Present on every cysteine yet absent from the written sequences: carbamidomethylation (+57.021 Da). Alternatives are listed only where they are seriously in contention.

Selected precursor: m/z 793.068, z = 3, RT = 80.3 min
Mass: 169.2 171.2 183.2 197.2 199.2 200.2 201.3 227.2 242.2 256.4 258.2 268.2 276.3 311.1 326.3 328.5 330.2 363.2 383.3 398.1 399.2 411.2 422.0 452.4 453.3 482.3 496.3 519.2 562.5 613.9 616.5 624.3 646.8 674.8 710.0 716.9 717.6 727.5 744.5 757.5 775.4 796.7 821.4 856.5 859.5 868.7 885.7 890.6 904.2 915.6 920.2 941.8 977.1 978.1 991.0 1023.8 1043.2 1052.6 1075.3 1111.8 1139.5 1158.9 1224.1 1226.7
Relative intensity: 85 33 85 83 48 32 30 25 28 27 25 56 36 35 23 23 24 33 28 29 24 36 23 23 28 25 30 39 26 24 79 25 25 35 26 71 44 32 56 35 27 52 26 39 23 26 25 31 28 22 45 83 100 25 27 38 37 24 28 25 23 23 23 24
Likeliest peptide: LDPVAGIAVDVTHETDQPGVSEK 0.99
Calculated monoisotopic mass: 2376.1809 Da | Intensity explained: 30% | Bond coverage: 13 of 22 | Species: Deinococcus radiodurans | Observed mass: 2376.182 Da
Explained peaks: 276.3 y2, 363.2 y3, 519.2 y5, 616.5 y6, 744.5 y7, 859.5 y8, 1226.7 y11, 613.9 y11(2+), 821.4 y15(2+), 856.5 y16(2+), 941.8 y18(2+), 977.1 y19(2+), 1075.3 y21(2+), 326.3 b3, 496.3 b5, 258.2 y2-18, 904.2 y17-18(2+)

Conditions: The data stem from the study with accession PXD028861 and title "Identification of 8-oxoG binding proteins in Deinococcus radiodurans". Material from Deinococcus radiodurans R1 = ATCC 13939 = DSM 20539 was analysed. Conditions of this sample: strain: R1 (ATCC 13939); material: whole-cell lysate; genotype: wild type; treatment: 8-oxoG-modified RNA bait; medium: TGY; time: harvested at OD600 0.8; extract: RNA affinity pull-down eluate. Protein cleavage by trypsin. Fragmentation was done with HCD. Fragment tolerance: 0.5 m/z.